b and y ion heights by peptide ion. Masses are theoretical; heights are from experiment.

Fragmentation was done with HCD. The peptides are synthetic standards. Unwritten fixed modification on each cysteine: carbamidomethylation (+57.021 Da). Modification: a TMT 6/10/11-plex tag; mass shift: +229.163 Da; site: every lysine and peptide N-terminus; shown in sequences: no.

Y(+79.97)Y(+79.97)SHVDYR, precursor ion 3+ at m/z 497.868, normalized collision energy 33
MZ 175.119; i 9; id y1
MZ 338.182; i 100; id y2
MZ 345.172; i 9; id y5(2+)
MZ 453.209; i 25; id y3
MZ 470.664; i 29; id b4(2+)
MZ 473.200; i 4; id b1
MZ 510.203; i 1; id y7(2+)
MZ 520.198; i 7; id b5(2+)
MZ 552.278; i 26; id y4
MZ 577.712; i 78; id b6(2+)
MZ 659.243; i 5; id b7(2+)
MZ 689.337; i 2; id y5
MZ 716.230; i 5; id b2
MZ 803.262; i 6; id b3
MZ 940.320; i 2; id b4
MZ 1019.398; i 1; id y7

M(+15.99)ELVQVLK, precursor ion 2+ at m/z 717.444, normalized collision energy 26
MZ 376.276; i 90; id y1
MZ 377.206; i 32; id b1
MZ 489.360; i 77; id y2
MZ 506.248; i 43; id b2
MZ 588.428; i 52; id y3
MZ 619.332; i 44; id b3
MZ 716.487; i 100; id y4
MZ 718.401; i 61; id b4
MZ 815.555; i 66; id y5
MZ 846.459; i 39; id b5
MZ 928.639; i 45; id y6
MZ 945.528; i 44; id b6
MZ 1057.682; i 45; id y7
MZ 1058.612; i 41; id b7

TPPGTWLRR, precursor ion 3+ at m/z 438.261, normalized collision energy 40
MZ 175.119; i 81; id y1
MZ 222.656; i 1; id y3(2+)
MZ 315.695; i 4; id y4(2+)
MZ 331.220; i 100; id y2
MZ 366.219; i 1; id y5(2+)
MZ 394.730; i 1; id y6(2+)
MZ 428.271; i 7; id b2
MZ 443.256; i 29; id y7(2+)
MZ 444.304; i 4; id y3
MZ 491.783; i 24; id y8(2+)
MZ 569.832; i 2; id b8(2+)
MZ 582.345; i 13; id b4
MZ 630.383; i 3; id y4
MZ 683.393; i 8; id b5
MZ 731.431; i 3; id y5
MZ 788.453; i 4; id y6
MZ 869.472; i 10; id b6
MZ 885.505; i 9; id y7
MZ 982.558; i 2; id y8

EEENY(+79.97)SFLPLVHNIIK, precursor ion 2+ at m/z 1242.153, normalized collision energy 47
MZ 359.213; i 76; id b1
MZ 376.276; i 100; id y1
MZ 488.255; i 58; id b2
MZ 489.360; i 31; id y2
MZ 602.444; i 15; id y3
MZ 617.298; i 45; id b3
MZ 716.487; i 19; id y4
MZ 731.341; i 56; id b4
MZ 853.546; i 9; id y5
MZ 974.371; i 22; id b5
MZ 1061.403; i 23; id b6
MZ 1208.471; i 16; id b7
MZ 1321.555; i 9; id b8

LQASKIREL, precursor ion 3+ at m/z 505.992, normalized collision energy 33
MZ 132.102; i 7; id y1
MZ 343.254; i 18; id b1
MZ 417.246; i 4; id y3
MZ 471.313; i 17; id b2
MZ 487.813; i 8; id y6(2+)
MZ 493.824; i 100; id b5(2+)
MZ 523.332; i 10; id y7(2+)
MZ 530.330; i 4; id y4
MZ 542.350; i 10; id b3
MZ 550.366; i 44; id b6(2+)
MZ 587.361; i 43; id y8(2+)
MZ 629.382; i 3; id b4
MZ 1045.657; i 2; id y7

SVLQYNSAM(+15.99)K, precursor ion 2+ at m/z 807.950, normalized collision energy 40
MZ 317.202; i 100; id b1
MZ 376.276; i 41; id y1
MZ 416.271; i 95; id b2
MZ 523.311; i 3; id y2
MZ 529.355; i 65; id b3
MZ 594.348; i 1; id y3
MZ 657.413; i 57; id b4
MZ 681.380; i 2; id y4
MZ 795.423; i 2; id y5
MZ 820.477; i 16; id b5
MZ 934.520; i 14; id b6
MZ 958.487; i 1; id y6
MZ 1021.552; i 9; id b7
MZ 1092.589; i 5; id b8

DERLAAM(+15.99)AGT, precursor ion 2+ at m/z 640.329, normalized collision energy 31
MZ 120.066; i 10; id y1
MZ 177.087; i 11; id y2
MZ 248.124; i 3; id y3
MZ 345.197; i 100; id b1
MZ 395.159; i 7; id y4
MZ 407.735; i 21; id b5(2+)
MZ 443.253; i 30; id b6(2+)
MZ 466.197; i 4; id y5
MZ 474.240; i 19; id b2
MZ 516.771; i 51; id b7(2+)
MZ 552.289; i 47; id b8(2+)
MZ 580.800; i 77; id b9(2+)
MZ 630.341; i 14; id b3
MZ 743.425; i 7; id b4
MZ 806.419; i 6; id y8
MZ 814.462; i 4; id b5
MZ 885.499; i 8; id b6
MZ 935.461; i 34; id y9
MZ 1032.535; i 5; id b7

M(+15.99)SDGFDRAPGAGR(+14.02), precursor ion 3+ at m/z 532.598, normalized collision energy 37
MZ 189.135; i 10; id y1
MZ 236.137; i 12; id y5(2+)
MZ 349.706; i 43; id y7(2+)
MZ 374.215; i 7; id y4
MZ 377.206; i 2; id b1
MZ 407.220; i 2; id y8(2+)
MZ 471.267; i 39; id y5
MZ 480.754; i 1; id y9(2+)
MZ 509.265; i 100; id y10(2+)
MZ 527.745; i 4; id b7(2+)
MZ 542.305; i 19; id y6
MZ 566.778; i 19; id y11(2+)
MZ 579.265; i 7; id b3
MZ 610.294; i 18; id y12(2+)
MZ 636.286; i 3; id b4
MZ 675.819; i 1; id b11(2+)
MZ 704.330; i 2; id b12(2+)
MZ 783.354; i 2; id b5
MZ 898.381; i 2; id b6

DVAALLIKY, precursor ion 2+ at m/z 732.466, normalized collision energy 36
MZ 345.197; i 63; id b1
MZ 444.266; i 38; id b2
MZ 515.303; i 50; id b3
MZ 539.339; i 54; id y2
MZ 586.340; i 78; id b4
MZ 641.929; i 48; id b8(2+)
MZ 652.423; i 44; id y3
MZ 699.424; i 100; id b5
MZ 765.507; i 42; id y4
MZ 812.508; i 92; id b6
MZ 878.591; i 29; id y5
MZ 925.592; i 42; id b7
MZ 949.628; i 30; id y6
MZ 1020.665; i 32; id y7
MZ 1119.734; i 18; id y8

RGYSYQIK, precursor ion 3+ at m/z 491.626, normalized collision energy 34
MZ 193.639; i 3; id b1(2+)
MZ 222.150; i 3; id b2(2+)
MZ 245.184; i 4; id y2(2+)
MZ 303.682; i 2; id b3(2+)
MZ 309.213; i 2; id y3(2+)
MZ 347.198; i 11; id b4(2+)
MZ 376.276; i 100; id y1
MZ 386.271; i 2; id b1
MZ 428.729; i 13; id b5(2+)
MZ 489.360; i 71; id y2
MZ 492.759; i 77; id b6(2+)
MZ 549.301; i 11; id b7(2+)
MZ 617.418; i 23; id y3
MZ 693.388; i 4; id b4
MZ 780.482; i 5; id y4
MZ 856.451; i 6; id b5
MZ 984.510; i 6; id b6
MZ 1097.594; i 2; id b7